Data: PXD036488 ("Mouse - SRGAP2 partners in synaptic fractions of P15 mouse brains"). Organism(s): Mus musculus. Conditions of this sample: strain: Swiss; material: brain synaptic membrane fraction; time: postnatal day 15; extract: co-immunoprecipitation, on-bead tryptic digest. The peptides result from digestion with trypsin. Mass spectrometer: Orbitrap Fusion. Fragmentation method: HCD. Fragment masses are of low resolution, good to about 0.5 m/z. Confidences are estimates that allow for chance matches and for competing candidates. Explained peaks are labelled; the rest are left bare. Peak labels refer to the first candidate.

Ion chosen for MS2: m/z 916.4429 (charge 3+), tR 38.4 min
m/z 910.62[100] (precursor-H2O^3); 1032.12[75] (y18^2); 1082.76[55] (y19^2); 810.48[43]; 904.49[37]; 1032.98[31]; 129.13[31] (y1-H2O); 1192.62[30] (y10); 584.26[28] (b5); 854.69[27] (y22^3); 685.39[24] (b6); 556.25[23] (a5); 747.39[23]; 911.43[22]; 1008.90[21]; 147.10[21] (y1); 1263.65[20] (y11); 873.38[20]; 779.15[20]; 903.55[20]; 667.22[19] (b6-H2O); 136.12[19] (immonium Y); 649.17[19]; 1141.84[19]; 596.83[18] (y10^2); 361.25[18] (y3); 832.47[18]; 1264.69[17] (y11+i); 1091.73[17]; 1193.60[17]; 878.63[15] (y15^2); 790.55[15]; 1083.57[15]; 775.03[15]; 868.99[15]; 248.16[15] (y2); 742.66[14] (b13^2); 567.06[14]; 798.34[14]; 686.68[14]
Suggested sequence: EGPHYTPPISNYQAPEGRYNDITK [0.90]
Elemental formula: C122H179N33O40; Calculated monoisotopic mass: 2746.2987 Da; Precursor error: +3.0 ppm; Intensity explained: 57%; Backbone bonds with an ion: 9 of 23; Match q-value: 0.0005; Protein: Large ribosomal subunit protein mL40 (Mrpl40, Q9Z2Q5); Residues: 174-197; Species: Mus musculus; Precursor neutral mass: 2746.307 Da; Residues whose order the peaks leave open: E1-G2, P3-Y5, P7-I9, S10-Q13, P15-D21